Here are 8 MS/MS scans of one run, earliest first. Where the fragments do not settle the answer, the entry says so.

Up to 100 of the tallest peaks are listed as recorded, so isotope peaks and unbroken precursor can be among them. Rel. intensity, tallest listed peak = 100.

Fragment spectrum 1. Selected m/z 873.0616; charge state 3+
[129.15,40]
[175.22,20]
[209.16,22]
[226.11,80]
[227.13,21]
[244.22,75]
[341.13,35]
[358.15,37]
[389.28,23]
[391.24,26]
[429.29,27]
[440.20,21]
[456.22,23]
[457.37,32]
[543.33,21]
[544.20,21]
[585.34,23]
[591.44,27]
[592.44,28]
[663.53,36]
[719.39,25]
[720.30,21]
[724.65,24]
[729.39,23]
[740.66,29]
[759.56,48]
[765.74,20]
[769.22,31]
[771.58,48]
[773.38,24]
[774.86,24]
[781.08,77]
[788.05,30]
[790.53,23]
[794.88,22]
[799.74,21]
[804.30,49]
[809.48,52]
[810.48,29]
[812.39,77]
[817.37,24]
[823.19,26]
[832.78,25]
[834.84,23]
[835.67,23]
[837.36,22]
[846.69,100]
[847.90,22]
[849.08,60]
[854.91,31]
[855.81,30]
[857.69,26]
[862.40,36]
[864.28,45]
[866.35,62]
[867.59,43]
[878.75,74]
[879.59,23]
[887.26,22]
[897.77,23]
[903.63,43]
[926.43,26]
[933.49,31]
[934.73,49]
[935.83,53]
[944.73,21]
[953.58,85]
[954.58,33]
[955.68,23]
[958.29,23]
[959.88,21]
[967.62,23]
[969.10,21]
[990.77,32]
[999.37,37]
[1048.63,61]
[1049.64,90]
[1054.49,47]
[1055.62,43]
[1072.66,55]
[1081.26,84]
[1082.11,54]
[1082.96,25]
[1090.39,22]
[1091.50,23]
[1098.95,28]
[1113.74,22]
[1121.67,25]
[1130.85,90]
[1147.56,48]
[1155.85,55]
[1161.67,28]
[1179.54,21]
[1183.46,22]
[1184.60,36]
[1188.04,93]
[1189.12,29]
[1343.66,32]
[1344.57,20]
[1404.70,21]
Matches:
1. DKNVYEIHQM[Oxidation]C[Carbamidomethyl]ETSFQSISER | 99%
Annotated peaks: y1 at 175.22; b2 at 244.22; b3 at 358.15; y3 at 391.24; a4 at 429.29; b4-NH3 at 440.20; b4 at 457.37; y5 at 591.44; y10²⁺ at 592.44; y6 at 719.39; b12-H2O²⁺ at 773.38; b13²⁺ at 832.78; b7 at 862.40; y7 at 866.35; y14²⁺ at 878.75; y8 at 953.58; y8 iso1 at 954.58; y16²⁺ or b8 at 999.37; y9 at 1054.49; y17²⁺ at 1081.26; y18²⁺ at 1130.85; y10 at 1183.46; y11 at 1343.66; y11 iso1 at 1344.57

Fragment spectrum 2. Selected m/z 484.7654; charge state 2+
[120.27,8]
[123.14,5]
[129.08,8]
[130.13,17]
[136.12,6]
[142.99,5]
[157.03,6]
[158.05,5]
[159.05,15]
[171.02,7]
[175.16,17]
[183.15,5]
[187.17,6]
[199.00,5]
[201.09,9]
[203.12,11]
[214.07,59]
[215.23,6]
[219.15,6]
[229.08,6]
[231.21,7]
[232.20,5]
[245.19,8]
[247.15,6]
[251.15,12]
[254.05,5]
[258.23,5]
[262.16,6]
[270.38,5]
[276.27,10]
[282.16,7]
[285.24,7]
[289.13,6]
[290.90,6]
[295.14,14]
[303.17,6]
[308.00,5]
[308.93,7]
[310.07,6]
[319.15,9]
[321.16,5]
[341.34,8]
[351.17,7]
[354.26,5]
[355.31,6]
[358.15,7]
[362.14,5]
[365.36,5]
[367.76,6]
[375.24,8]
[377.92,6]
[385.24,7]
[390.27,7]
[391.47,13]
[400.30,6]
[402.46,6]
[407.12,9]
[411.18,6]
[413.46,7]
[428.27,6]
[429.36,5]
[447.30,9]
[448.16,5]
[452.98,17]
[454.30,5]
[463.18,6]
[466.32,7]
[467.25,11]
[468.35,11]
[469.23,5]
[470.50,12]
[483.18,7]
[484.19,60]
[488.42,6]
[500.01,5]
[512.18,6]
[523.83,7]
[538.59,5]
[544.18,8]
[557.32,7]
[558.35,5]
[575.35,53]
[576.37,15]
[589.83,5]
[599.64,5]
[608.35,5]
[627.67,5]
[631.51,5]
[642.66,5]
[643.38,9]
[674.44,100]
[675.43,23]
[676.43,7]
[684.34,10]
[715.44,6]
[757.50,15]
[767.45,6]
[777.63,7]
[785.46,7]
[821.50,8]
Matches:
1. FM[Oxidation]VSLLSR | 99%
Annotated peaks: y1 at 175.16; y2 at 262.16; b2 at 295.14; y3 at 375.24; b4-H2O at 463.18; y4 at 488.42; y5-H2O at 557.32; y5 at 575.35; y6 at 674.44; y6 iso1 at 675.43; y7 at 821.50

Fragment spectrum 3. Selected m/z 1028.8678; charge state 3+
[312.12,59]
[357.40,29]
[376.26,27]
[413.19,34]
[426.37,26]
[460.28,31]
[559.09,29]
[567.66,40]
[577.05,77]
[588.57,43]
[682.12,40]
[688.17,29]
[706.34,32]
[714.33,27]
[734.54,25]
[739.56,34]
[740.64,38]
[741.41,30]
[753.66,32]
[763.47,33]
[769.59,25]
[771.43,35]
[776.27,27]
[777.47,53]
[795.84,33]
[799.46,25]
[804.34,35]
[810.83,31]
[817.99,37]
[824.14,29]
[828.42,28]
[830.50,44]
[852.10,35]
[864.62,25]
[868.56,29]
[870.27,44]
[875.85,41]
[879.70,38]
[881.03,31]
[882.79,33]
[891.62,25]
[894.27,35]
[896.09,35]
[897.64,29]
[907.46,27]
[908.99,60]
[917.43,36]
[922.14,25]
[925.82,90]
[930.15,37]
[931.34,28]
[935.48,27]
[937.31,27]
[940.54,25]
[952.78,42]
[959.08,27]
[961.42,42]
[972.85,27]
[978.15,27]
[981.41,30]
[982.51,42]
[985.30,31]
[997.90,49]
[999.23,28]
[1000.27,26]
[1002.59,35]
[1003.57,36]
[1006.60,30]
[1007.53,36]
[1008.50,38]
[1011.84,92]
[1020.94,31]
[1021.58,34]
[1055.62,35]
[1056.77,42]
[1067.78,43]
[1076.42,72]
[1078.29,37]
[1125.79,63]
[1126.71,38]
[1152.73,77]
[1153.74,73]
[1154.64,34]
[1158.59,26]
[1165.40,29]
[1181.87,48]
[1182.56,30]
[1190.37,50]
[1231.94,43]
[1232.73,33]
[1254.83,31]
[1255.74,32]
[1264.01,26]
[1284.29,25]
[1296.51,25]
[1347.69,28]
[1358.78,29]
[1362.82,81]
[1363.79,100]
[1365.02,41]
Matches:
1. [Acetyl]-AESTQM[Oxidation]EVETATEGTVPLPPKPTFKPLK | 99%
Annotated peaks: y3 at 357.40; b5 at 559.09; b6-H2O at 688.17; b6 at 706.34; y15²⁺ at 810.83; y7 at 830.50; y17²⁺ at 925.82; y8-H2O at 940.54; y18²⁺ at 961.42; b19-H2O²⁺ at 1006.60; y19²⁺ at 1011.84; y9 at 1055.62; y20²⁺ at 1076.42; y21²⁺ at 1125.79; y10 at 1152.73; y22²⁺ at 1190.37; y23²⁺ at 1264.01; y12 at 1362.82

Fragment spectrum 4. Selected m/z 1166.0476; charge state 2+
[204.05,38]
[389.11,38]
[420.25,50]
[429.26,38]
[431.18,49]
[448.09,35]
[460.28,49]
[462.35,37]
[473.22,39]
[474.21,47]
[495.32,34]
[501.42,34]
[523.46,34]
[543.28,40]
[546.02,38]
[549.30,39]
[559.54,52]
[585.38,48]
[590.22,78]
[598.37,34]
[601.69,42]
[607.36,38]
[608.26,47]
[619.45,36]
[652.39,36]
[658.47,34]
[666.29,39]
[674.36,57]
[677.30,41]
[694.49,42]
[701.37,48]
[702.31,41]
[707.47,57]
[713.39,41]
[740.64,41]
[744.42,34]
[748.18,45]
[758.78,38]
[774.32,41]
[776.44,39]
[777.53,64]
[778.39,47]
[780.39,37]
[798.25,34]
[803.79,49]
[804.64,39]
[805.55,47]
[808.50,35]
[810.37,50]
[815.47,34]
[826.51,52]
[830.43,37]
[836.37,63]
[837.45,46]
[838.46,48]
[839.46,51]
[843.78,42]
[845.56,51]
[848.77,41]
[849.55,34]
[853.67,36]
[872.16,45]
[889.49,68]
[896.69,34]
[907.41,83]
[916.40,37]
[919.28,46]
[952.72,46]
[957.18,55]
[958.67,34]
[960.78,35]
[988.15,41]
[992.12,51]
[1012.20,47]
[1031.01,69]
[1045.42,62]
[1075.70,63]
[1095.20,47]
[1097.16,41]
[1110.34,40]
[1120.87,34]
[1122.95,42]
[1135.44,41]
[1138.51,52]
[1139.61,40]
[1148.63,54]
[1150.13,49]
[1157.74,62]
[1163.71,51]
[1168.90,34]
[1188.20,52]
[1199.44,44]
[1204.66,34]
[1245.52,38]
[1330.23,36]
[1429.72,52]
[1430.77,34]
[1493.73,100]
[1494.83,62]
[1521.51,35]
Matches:
1. GSGFVAFATPEEATEAM[Oxidation]SQLSGK | 90%
Annotated peaks: y2 at 204.05; b5 at 448.09; y6 at 619.45; b7 at 666.29; b9 at 838.46; y19²⁺ at 992.12; y11 at 1138.51; y11 iso1 at 1139.61; y14 at 1493.73; y14 iso1 at 1494.83

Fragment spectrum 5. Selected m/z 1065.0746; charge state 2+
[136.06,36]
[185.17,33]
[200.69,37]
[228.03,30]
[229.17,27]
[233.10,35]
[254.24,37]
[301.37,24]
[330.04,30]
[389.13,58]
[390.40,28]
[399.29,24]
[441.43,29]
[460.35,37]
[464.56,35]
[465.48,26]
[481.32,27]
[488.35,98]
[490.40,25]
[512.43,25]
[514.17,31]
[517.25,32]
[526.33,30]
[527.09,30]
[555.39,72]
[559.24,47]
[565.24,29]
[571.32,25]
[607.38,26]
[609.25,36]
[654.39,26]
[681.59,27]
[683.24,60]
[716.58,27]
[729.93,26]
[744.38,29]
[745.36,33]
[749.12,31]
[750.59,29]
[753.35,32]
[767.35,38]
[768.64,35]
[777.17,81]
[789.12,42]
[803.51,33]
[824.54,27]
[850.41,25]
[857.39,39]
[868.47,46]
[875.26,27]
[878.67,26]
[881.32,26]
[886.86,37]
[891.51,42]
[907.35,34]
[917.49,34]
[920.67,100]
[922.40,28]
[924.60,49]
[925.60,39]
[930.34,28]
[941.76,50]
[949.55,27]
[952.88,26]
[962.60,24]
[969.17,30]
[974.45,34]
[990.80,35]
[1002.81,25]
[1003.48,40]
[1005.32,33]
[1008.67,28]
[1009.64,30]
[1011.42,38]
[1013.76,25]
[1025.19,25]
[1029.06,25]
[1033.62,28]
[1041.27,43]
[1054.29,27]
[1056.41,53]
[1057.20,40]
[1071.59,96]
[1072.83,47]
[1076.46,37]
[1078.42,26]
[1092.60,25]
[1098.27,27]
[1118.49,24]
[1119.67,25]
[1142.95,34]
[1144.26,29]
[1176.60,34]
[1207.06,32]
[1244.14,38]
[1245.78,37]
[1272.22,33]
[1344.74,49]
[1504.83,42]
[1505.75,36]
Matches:
1. LLDIVAC[Carbamidomethyl]TTAFGPSKPPVSR | 90%
Annotated peaks: y5 at 555.39; b6-H2O at 607.38; b8-H2O at 868.47; y9 at 924.60; y19²⁺ at 1008.67; parent-H2O²⁺ at 1056.41; y10 at 1071.59; y13 at 1344.74; y14 at 1504.83; y14 iso1 at 1505.75

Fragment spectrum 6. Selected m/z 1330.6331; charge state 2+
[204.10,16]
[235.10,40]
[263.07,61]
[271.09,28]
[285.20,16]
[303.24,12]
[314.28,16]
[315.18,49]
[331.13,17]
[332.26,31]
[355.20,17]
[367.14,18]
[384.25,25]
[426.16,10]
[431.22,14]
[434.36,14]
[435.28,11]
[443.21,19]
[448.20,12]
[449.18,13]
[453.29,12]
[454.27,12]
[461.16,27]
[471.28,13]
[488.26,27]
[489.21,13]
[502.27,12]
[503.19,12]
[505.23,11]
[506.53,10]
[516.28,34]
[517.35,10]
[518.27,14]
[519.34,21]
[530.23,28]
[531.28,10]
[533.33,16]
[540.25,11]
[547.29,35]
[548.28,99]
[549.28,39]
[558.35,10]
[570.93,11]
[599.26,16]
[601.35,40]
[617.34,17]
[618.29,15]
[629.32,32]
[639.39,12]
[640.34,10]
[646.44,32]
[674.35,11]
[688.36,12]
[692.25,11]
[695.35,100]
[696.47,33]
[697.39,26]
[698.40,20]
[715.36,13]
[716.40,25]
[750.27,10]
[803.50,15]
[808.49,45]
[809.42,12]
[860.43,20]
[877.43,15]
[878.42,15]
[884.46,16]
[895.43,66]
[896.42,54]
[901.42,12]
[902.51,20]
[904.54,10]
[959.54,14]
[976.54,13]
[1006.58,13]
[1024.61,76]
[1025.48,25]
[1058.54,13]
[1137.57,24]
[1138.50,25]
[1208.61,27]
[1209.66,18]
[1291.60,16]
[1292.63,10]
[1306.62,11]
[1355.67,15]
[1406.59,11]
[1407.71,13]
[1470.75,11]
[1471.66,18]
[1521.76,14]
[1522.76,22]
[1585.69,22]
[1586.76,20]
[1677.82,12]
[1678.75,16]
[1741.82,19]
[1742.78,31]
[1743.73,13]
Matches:
1. VYVGNLSWGVDDM[Oxidation]ALESLFSEQGK | 99%
Annotated peaks: y2 at 204.10; a2 at 235.10; b2 at 263.07; y3-H2O at 314.28; y3-NH3 at 315.18; y3 at 332.26; y4-H2O at 443.21; y4 at 461.16; a5 at 505.23; b5-NH3 at 516.28; b5-NH3 iso1 at 517.35; y5-H2O at 530.23; y5-H2O iso1 at 531.28; b5 at 533.33; y5 at 548.28; y5 iso1 at 549.28; b6-NH3 at 629.32; b6 at 646.44; y6 at 695.35; y6 iso1 at 696.47; b7-H2O at 715.36; b7-NH3 at 716.40; y7 at 808.49; y7 iso1 at 809.42; y8-H2O at 877.43; y8-NH3 at 878.42; y8 at 895.43; b8-H2O at 901.42; b8-NH3 at 902.51; b9-NH3 at 959.54; b9 at 976.54; y9-H2O at 1006.58; y9 at 1024.61; y9 iso1 at 1025.48; b10-NH3 at 1058.54; y10 at 1137.57; y11 at 1208.61; y11 iso1 at 1209.66; y12 at 1355.67; y13 at 1470.75; y14 at 1585.69; y14 iso1 at 1586.76; y16 at 1741.82

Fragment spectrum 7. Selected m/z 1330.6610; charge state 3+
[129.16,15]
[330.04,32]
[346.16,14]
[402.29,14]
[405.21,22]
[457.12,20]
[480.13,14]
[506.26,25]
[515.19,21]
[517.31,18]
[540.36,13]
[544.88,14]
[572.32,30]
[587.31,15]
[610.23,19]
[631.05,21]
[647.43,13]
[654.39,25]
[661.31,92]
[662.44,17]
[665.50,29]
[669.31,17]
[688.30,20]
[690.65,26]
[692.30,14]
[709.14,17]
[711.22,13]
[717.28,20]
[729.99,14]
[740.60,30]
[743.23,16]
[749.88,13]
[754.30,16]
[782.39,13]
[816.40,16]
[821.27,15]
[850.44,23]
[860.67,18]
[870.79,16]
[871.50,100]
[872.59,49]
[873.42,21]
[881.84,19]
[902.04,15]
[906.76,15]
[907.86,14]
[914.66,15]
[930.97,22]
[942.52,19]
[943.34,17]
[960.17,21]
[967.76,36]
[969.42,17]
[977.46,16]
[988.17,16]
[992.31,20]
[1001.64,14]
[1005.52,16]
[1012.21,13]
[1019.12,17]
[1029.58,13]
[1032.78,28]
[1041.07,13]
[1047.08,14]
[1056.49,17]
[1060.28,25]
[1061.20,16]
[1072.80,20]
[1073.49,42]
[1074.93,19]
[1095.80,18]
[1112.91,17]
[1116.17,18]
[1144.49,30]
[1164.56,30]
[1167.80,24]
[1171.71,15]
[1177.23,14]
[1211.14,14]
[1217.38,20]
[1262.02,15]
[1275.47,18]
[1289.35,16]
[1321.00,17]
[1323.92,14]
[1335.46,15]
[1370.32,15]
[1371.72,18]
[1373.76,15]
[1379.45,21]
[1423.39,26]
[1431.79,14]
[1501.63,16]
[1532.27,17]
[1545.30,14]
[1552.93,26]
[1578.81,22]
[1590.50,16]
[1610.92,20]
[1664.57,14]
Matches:
1. VDKETLEMLASLGM[Oxidation]SDTLGISAVDPQQAMAPIPAFGGGR | 55%
2. VDKETLEM[Oxidation]LASLGMSDTLGISAVDPQQAMAPIPAFGGGR | 35%
The site of the modification is ambiguous.
Annotated peaks (best match): y4 at 346.16; y7 at 661.31; y7 iso1 at 662.44; b6-NH3 at 669.31; y9 at 871.50; y9 iso1 at 872.59; y10 at 942.52; y20²⁺ at 992.31; y11-NH3 at 1056.49; y11 at 1073.49; y12 at 1144.49; b11 at 1217.38

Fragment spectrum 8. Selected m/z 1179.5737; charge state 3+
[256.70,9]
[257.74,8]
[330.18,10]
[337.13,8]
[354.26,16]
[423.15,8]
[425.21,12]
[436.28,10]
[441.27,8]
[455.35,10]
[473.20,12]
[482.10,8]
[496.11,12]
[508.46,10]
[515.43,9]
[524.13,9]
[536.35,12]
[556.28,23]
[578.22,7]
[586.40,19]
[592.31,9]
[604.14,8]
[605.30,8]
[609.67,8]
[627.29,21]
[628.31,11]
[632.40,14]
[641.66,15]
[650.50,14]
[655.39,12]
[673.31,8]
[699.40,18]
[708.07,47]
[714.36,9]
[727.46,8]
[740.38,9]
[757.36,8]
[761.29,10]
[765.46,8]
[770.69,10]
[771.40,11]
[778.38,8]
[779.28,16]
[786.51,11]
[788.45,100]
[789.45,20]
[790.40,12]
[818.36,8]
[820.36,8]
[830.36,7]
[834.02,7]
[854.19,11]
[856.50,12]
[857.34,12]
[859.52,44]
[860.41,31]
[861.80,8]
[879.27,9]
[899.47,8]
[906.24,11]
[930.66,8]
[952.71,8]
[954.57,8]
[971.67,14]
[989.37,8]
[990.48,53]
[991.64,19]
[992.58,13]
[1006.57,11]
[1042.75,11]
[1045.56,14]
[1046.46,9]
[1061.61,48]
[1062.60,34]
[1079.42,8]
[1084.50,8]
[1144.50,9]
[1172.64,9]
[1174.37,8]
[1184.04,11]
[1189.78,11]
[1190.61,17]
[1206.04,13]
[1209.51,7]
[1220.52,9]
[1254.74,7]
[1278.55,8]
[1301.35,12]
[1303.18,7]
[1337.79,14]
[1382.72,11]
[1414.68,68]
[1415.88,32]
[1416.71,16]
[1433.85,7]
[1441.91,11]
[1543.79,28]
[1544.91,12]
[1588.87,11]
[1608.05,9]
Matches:
1. ETLEMLASLGMSDTSGISAVEPQQAMAPIAAFGGR | 90%
Annotated peaks: y4 at 436.28; b4 at 473.20; y6 at 578.22; b5 at 604.14; y7-H2O at 673.31; b6-H2O at 699.40; y14²⁺ at 708.07; y8-NH3 or b7-NH3 at 771.40; y8 or b7 at 788.45; y9 at 859.52; y9 iso1 at 860.41; y10 at 990.48; y10 iso1 at 991.64; b10 at 1045.56; b10 iso1 at 1046.46; y11 at 1061.61; y11 iso1 at 1062.60; y12 at 1189.78; y14 at 1414.68; y14 iso1 at 1415.88; y15 at 1543.79; y15 iso1 at 1544.91

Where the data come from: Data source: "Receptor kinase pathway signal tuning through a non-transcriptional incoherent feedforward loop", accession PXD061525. The sample originates from Arabidopsis thaliana. Conditions of this sample: treatment: CLE45 peptide; material: roots; dose: 20 nM; time: 3 h treatment; extract: anti-GFP immunoprecipitate, gel lane 15-250 kDa. Protein cleavage by trypsin. Data were collected on Orbitrap Fusion. Fragment masses are of low resolution, good to about 0.5 m/z.